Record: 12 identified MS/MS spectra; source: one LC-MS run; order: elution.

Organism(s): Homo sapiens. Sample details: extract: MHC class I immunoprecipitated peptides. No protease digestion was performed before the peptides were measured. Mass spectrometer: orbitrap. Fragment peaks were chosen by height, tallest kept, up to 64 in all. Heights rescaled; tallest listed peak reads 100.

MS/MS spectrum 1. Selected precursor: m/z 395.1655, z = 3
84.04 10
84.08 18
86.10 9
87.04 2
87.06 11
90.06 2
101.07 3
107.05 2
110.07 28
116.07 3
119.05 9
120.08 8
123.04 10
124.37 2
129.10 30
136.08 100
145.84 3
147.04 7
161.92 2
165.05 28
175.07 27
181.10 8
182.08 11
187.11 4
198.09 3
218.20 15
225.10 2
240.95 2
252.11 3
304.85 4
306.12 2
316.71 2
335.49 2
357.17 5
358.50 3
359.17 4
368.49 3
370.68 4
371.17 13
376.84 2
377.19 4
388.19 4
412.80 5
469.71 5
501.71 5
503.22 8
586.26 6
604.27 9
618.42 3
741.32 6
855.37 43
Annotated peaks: 87.06 N immonium | 110.07 H immonium | 136.08 Y immonium | 175.07 a2 | 182.08 y1 | 252.11 b5++ | 359.17 b3 | 371.17 b7++ | 388.19 int SRSG | 501.71 b9++ | 503.22 b5 | 586.26 b6-H2O | 604.27 b6 | 741.32 b7 | 855.37 b8
Hits:
#1 DSRSGTHNM[Oxidation]Y (0.99)
Share of listed intensity explained: 55% | Bond coverage: 6 of 9 | Taxon: Homo sapiens

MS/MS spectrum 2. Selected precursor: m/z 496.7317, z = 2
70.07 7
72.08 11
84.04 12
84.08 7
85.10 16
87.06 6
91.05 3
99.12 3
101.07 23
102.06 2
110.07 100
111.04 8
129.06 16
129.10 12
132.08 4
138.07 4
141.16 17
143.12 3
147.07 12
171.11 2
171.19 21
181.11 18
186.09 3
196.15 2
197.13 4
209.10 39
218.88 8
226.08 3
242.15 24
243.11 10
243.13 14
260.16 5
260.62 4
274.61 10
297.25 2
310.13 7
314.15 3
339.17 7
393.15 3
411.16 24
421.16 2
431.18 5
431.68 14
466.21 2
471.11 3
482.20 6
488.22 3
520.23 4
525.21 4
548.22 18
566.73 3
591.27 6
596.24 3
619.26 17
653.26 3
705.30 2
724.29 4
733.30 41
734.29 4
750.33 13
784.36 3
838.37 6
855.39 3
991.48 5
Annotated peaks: 84.04 Q-NH3 immonium | 87.06 N immonium | 101.07 Q immonium | 110.07 H immonium | 181.11 a2 | 186.09 int AN | 209.10 b2 | 242.15 y2-H2O | 243.11 int NQ | 243.13 y2-NH3 | 260.16 y2 | 274.61 b5++ | 310.13 b6++ | 314.15 int ANQ | 393.15 b4-H2O | 411.16 b4 | 431.18 b8++ | 488.22 precursor-NH3++ | 520.23 a5 | 548.22 b5 | 591.27 a6 | 619.26 b6 | 705.30 a7 | 733.30 b7 | 784.36 y7 | 838.37 y8-NH3 | 855.39 y8
Hits:
#1 HASDHANQL (0.99)
Share of listed intensity explained: 63% | Bond coverage: 7 of 8 | Taxon: Homo sapiens

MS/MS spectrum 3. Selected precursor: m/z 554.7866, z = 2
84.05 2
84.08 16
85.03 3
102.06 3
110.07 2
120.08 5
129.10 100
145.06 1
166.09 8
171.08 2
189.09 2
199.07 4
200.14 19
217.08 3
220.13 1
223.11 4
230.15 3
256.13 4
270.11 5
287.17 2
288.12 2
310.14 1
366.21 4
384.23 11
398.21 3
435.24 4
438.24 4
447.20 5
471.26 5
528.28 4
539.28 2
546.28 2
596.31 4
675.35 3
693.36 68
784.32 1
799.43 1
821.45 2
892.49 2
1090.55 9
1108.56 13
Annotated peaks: 84.05 E-H2O immonium | 84.08 K-NH3 immonium | 102.06 a1 | 120.08 F immonium | 166.09 y1 | 189.09 a2 | 199.07 b2-H2O | 217.08 b2 | 223.11 y2 | 256.13 int PGT | 270.11 b3-H2O | 287.17 int SAK | 288.12 b3 | 310.14 y3 | 384.23 int SAKP | 398.21 b4-H2O | 438.24 y4 | 471.26 int PGTKS | 528.28 int PGTKSG | 539.28 y5 | 546.28 precursor-NH3++ | 596.31 y6 | 675.35 y7-H2O | 693.36 y7 | 799.43 b8 | 821.45 y8 | 892.49 y9
Hits:
#1 ESAKPGTKSGF (0.99)
Share of listed intensity explained: 51% | Bond coverage: 9 of 10 | Taxon: Homo sapiens

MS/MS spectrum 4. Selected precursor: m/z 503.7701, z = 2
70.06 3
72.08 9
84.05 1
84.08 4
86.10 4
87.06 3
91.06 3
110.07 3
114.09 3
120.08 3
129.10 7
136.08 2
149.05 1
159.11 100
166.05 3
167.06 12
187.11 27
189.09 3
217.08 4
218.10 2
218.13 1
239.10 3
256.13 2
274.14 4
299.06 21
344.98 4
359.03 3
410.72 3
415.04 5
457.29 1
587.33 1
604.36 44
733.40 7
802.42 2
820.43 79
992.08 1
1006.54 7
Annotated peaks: 70.06 P immonium | 72.08 V immonium | 84.05 E-H2O immonium | 84.08 K-NH3 immonium | 120.08 F immonium | 159.11 a2 | 187.11 b2 | 189.09 int SE-CO | 217.08 int SE | 256.13 b3-H2O | 274.14 b3 | 410.72 y7++ | 587.33 y5-NH3 | 604.36 y5 | 733.40 y6 | 802.42 y7-H2O | 820.43 y7 | 1006.54 precursor
Hits:
#1 SVSEPRKGF (0.90)
Share of listed intensity explained: 79% | Bond coverage: 3 of 8 | Taxon: Homo sapiens

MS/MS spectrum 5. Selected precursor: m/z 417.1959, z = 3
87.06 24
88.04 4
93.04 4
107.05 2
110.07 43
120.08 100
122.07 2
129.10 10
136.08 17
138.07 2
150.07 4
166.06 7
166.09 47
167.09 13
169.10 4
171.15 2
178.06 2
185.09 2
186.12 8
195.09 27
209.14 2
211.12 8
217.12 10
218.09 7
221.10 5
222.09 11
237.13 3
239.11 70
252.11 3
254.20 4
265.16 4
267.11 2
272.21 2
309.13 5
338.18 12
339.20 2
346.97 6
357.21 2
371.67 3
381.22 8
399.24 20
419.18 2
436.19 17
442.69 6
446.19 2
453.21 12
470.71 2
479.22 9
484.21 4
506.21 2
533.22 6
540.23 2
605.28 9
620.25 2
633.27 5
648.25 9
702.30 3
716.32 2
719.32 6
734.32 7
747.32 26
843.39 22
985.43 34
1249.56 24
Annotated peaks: 87.06 N immonium | 88.04 D immonium | 110.07 H immonium | 120.08 F immonium | 166.09 y1 | 167.09 int HG-CO | 195.09 int HG | 209.14 int HV-CO | 211.12 a2 | 221.10 b2-H2O | 237.13 int HV | 239.11 b2 | 252.11 int HN | 265.16 y2 | 309.13 int GHN | 338.18 b3 | 419.18 int SHGH | 436.19 b8++ | 446.19 int HGHN | 453.21 b4 | 484.21 b9-H2O++ | 716.32 b7-H2O | 734.32 b7 | 985.43 b9
Hits:
#1 THVDSHGHNVF (0.99)
Share of listed intensity explained: 62% | Bond coverage: 7 of 10 | Taxon: Homo sapiens

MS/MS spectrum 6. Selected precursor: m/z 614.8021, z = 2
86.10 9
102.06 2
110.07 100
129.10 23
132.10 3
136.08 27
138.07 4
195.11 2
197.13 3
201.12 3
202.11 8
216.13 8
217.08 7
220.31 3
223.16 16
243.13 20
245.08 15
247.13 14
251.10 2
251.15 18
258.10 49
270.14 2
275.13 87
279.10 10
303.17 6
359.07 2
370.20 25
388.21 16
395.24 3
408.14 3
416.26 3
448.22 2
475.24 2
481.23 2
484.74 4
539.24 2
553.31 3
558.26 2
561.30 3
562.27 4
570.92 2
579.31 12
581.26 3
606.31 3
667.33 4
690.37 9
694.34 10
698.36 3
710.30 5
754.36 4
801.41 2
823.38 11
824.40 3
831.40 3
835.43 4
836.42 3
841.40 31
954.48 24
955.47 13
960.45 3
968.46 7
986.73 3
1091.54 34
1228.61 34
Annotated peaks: 86.10 L/I immonium | 102.06 E immonium | 110.07 H immonium | 132.10 y1 | 136.08 Y immonium | 201.12 int IS | 216.13 int SK | 217.08 int DE-CO | 223.16 int HI-CO | 243.13 y2-H2O | 245.08 int DE | 247.13 a2 | 251.10 int YD-CO | 251.15 int HI | 275.13 b2 | 279.10 int YD | 303.17 int SSK | 370.20 b3-H2O | 388.21 b3 | 408.14 int YDE | 475.24 b4 | 484.74 b8++ | 539.24 y4 | 562.27 b5 | 667.33 y5 | 690.37 b6 | 754.36 y6 | 823.38 y7-H2O | 841.40 y7 | 954.48 y8 | 968.46 b8 | 1091.54 y9
Hits:
#1 HHISSKYDEL (0.99)
Share of listed intensity explained: 71% | Bond coverage: 8 of 9 | Taxon: Homo sapiens

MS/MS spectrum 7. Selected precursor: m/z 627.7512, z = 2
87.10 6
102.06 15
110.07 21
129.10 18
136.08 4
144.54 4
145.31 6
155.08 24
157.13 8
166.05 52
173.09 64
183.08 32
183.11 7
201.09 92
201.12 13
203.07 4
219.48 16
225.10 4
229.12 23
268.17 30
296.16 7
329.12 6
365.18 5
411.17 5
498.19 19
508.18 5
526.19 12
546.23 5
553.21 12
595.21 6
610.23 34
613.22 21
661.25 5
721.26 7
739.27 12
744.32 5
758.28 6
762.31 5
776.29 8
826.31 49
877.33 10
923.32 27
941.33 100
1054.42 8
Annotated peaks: 102.06 a1 | 110.07 H immonium | 136.08 Y immonium | 166.05 y1 | 173.09 a2 | 183.08 b2-H2O | 201.09 b2 | 201.12 int ID-CO | 203.07 int DS | 229.12 int ID | 296.16 b3-H2O | 329.12 y2 | 411.17 b8-H2O++ | 546.23 y5-CH4SO | 553.21 y4 | 610.23 y5 | 721.26 y6-H2O | 739.27 y6 | 762.31 y7-CH4SO | 826.31 y7 | 877.33 y8-CH4SO | 923.32 y8-H2O | 941.33 y8 | 1054.42 y9
Hits:
#1 EAIDSEGHSYM[Oxidation] (0.99)
Share of listed intensity explained: 74% | Bond coverage: 8 of 10 | Taxon: Homo sapiens

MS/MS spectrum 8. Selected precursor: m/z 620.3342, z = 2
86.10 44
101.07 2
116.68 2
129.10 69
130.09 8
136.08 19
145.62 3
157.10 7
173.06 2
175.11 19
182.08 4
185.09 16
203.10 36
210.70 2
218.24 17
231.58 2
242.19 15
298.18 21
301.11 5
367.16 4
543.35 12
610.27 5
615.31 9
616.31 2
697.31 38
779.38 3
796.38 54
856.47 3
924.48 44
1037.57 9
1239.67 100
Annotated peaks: 86.10 L/I immonium | 101.07 Q immonium | 136.08 Y immonium | 173.06 int DG | 175.11 a2 | 182.08 y1 | 185.09 b2-H2O | 203.10 b2 | 242.19 int IK | 298.18 b3-H2O | 301.11 int DGQ | 367.16 y3 | 543.35 b5 | 697.31 y6 | 796.38 y7 | 924.48 y8 | 1037.57 y9
Hits:
#1 TTIKVSKDGQY (0.99)
Share of listed intensity explained: 60% | Bond coverage: 6 of 10 | Taxon: Homo sapiens

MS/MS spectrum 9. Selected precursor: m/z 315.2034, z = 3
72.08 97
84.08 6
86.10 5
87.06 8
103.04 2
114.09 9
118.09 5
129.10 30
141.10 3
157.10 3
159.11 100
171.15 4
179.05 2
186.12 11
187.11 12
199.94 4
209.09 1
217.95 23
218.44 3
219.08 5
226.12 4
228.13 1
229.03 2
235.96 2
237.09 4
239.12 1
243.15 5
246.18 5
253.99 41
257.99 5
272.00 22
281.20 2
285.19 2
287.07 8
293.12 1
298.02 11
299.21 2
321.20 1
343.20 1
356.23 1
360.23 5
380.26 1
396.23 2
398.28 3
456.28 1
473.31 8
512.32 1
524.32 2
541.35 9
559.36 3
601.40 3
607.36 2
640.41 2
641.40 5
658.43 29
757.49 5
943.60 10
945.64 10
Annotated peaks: 72.08 V immonium | 84.08 K-NH3 immonium | 86.10 L/I immonium | 87.06 N immonium | 118.09 y1 | 129.10 int VG-CO | 157.10 int VG | 159.11 a2 | 186.12 int GK | 187.11 b2 | 228.13 int IN | 243.15 int NK | 246.18 y2 | 285.19 int VGK | 299.21 int GKI | 321.20 y6-NH3++ | 343.20 b4 | 356.23 int KIN | 360.23 y3 | 398.28 int VGKI | 456.28 y4-NH3 | 473.31 y4 | 601.40 y5 | 641.40 y6-NH3 | 658.43 y6 | 757.49 y7 | 943.60 precursor
Hits:
#1 SVVGKINKV (0.99)
Share of listed intensity explained: 65% | Bond coverage: 7 of 8 | Taxon: Homo sapiens

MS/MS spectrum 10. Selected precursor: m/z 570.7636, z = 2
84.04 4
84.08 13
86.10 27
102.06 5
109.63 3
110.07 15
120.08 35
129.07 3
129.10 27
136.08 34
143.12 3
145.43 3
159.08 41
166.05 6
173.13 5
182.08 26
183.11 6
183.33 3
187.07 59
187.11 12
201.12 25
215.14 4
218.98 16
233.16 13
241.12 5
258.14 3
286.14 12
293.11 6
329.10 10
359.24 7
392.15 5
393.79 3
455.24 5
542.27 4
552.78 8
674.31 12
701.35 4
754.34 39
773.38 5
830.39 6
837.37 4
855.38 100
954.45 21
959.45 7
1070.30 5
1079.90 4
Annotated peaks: 84.04 E-H2O immonium | 102.06 E immonium | 136.08 Y immonium | 159.08 a2 | 173.13 int VT-CO | 182.08 y1 | 183.11 int VT-H2O | 187.07 b2 | 201.12 int VT | 258.14 a3 | 286.14 b3 | 293.11 y2-H2O | 701.35 b7 | 754.34 y6 | 830.39 b8 | 837.37 y7-H2O | 855.38 y7 | 954.45 y8 | 959.45 b9
Hits:
#1 DAVTGRTEEY (0.99)
Share of listed intensity explained: 62% | Bond coverage: 6 of 9 | Taxon: Homo sapiens

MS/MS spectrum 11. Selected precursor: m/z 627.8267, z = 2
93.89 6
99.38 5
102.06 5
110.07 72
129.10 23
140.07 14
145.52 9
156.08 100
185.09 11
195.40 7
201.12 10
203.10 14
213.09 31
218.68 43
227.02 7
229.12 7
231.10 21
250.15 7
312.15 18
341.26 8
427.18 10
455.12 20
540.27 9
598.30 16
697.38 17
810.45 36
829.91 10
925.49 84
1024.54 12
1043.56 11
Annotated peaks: 102.06 a1 | 110.07 H immonium | 156.08 y1 | 201.12 int TV | 203.10 a2 | 213.09 b2-H2O | 229.12 int DL | 231.10 b2 | 312.15 b3-H2O | 427.18 b4-H2O | 540.27 b5-H2O | 598.30 y5 | 697.38 y6 | 810.45 y7 | 925.49 y8 | 1024.54 y9
Hits:
#1 ETVDLVRQTGH (0.99)
Share of listed intensity explained: 72% | Bond coverage: 6 of 10 | Taxon: Homo sapiens

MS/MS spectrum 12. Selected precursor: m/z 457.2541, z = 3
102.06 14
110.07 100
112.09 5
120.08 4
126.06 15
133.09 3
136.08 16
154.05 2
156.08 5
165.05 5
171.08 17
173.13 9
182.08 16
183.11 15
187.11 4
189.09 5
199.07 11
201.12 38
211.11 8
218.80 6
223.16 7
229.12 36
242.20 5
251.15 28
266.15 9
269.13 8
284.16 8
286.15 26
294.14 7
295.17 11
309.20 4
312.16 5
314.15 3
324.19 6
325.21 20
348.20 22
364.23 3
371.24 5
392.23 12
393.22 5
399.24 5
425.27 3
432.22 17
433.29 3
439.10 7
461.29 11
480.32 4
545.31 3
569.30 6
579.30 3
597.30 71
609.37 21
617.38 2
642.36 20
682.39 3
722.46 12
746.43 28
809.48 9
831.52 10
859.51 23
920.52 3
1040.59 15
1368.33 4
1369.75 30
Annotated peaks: 102.06 a1 | 110.07 H immonium | 112.09 R-NH3 immonium | 136.08 Y immonium | 182.08 y1 | 189.09 a2 | 199.07 b2-H2O | 295.17 y2 | 312.16 b3-H2O | 348.20 int PLH | 364.23 int LHL | 399.24 int IER | 432.22 y3 | 461.29 int LPLH | 545.31 y4 | 597.30 b5-H2O | 642.36 y5 | 920.52 b8-H2O | 1040.59 y8 | 1369.75 precursor
Hits:
#1 ESIERLPLHLY (0.99)
Share of listed intensity explained: 46% | Bond coverage: 6 of 10 | Taxon: Homo sapiens